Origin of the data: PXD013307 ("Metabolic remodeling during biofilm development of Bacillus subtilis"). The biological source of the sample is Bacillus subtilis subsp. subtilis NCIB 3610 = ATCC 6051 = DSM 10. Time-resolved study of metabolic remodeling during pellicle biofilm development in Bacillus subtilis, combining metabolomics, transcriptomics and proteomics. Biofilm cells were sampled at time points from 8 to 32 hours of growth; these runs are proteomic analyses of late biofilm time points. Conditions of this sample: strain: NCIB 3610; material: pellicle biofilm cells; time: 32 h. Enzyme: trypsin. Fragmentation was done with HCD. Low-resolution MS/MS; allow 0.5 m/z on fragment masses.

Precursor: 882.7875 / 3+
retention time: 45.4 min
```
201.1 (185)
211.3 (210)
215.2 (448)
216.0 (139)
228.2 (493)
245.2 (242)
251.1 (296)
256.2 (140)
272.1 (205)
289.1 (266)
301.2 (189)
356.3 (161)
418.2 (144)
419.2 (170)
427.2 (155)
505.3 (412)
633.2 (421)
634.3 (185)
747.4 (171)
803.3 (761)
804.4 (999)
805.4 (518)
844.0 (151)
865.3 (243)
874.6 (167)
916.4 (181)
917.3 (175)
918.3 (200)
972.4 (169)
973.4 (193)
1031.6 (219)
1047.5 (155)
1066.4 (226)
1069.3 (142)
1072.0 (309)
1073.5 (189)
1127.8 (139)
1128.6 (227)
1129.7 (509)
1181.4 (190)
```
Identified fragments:
215.2 → b2
272.1 → y2-17
289.1 → y2
418.2 → y3
505.3 → y4
633.2 → y5
634.3 → y5 isotope
803.3 → y7
916.4 → y8
972.4 → b8
1072.0 → b19^2
Best match: TIYVRPLEVTDAEENLGLQSENR 0.90
PTMs: none
Mass error: +4.2 ppm
Explained intensity: 33%
Bond coverage: 8 of 22
Species: Bacillus subtilis
Observed mass: 2645.341 Da
Residues whose order the peaks leave open: T1-I2, Y3-E8, V9-N15, G17-L18, N22-R23